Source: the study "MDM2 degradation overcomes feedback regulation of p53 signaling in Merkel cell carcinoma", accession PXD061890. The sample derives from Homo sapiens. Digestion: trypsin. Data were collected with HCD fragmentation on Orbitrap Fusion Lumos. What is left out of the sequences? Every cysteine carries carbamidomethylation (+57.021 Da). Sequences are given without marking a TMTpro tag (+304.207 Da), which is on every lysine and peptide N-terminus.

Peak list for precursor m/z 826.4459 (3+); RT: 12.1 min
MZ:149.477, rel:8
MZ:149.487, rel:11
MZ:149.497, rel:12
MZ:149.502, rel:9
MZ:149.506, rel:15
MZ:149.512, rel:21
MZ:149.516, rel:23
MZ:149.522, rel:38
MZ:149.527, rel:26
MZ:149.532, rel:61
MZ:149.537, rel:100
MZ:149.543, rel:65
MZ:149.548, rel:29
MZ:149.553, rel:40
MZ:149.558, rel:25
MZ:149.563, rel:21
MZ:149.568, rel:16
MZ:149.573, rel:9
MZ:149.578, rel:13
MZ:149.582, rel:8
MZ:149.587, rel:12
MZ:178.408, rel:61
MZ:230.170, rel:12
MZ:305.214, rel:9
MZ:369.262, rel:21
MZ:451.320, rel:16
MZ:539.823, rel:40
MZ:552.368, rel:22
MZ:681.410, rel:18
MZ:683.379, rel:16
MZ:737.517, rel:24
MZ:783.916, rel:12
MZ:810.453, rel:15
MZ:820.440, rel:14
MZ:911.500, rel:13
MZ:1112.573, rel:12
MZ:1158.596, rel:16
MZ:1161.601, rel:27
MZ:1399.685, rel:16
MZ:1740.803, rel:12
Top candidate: KPEN(deam)SAESNTEETK (very strong, 98%)
Modifications: deamidation on N4
Chemical formula: C86[13C]21H176N20[15N]6O39
Calculated monoisotopic mass: 2476.3115 Da
Precursor mass error: +1.8 ppm
Matched intensity: 28%
Bonds covered: 8 of 13
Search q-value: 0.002
Protein match: Protein SAAL1 (SAAL1, Q96ER3)
Protein's organism: Homo sapiens
Precursor neutral mass: 2476.316 Da
Assignments:
  451.32 y1
  552.37 y2
  681.41 y3
  810.45 y4
  911.50 y5
  1112.57 y7
  1399.69 y10
  1740.80 y13
  737.52 b1
  369.26 b1 2+
  539.82 b4 2+
  683.38 b7 2+
  783.92 b9 2+
  820.44 precursor-H2O 3+
  305.21 whole tag